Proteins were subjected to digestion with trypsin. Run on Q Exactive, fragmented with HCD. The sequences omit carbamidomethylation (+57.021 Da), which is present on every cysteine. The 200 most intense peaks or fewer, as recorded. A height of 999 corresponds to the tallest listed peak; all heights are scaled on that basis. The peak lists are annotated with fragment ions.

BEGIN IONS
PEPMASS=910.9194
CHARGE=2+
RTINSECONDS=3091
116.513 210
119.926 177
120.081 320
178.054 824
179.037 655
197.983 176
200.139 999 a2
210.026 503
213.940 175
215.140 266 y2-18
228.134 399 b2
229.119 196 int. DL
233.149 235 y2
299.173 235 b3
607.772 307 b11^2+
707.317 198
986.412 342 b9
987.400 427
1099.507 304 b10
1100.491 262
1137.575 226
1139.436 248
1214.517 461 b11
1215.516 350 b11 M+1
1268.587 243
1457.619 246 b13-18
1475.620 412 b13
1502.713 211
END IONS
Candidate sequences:
* NIADGRDEDLDCTLLT, probability 90%
Elemental formula: C73H121N21O31S | Calculated mass: 1819.8258 Da | Precursor mass error: -0.9 ppm | Matched intensity: 49% | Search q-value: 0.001